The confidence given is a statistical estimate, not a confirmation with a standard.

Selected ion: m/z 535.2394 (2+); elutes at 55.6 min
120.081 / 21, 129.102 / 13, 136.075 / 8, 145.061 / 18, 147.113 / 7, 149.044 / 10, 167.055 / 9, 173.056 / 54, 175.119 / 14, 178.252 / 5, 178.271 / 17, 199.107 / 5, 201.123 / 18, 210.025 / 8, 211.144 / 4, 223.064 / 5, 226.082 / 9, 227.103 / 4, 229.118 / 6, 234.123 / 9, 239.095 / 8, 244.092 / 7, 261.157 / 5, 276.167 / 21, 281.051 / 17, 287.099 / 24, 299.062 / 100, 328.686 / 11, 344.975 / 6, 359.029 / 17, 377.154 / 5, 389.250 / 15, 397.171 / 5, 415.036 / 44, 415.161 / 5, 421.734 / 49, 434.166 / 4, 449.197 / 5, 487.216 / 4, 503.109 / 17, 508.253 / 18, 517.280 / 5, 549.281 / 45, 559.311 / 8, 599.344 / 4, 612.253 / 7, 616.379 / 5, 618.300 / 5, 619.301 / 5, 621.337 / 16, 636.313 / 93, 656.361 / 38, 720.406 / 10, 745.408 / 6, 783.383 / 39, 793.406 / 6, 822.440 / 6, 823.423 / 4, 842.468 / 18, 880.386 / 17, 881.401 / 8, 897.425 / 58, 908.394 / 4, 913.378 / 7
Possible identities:
1. (carb)-ENFSC(cam)LTR, 90%
PTMs: carbamylation on the N-terminus and carbamidomethylation on C5
Theoretical neutral mass: 1068.4658 Da
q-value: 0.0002
Protein match: Malate dehydrogenase, cytoplasmic (Mdh1, P14152)
Species: Mus musculus
Observed mass: 1068.464 Da
Peak identities:
175.119,y1
276.167,y2
389.250,y3
549.281,y4
636.313,y5
783.383,y6
897.425,y7
173.056,b1
287.099,b2
434.166,b3
618.300,y5-H2O
145.061,a1
120.081,immonium F

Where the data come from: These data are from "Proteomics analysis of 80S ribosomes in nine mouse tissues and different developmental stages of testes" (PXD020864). Species of origin: Mus musculus. The sample: material: kidney; time: adult; extract: 80S ribosome (monosome) proteins. Digestion was done with trypsin. Acquisition: HCD on Orbitrap Fusion Lumos.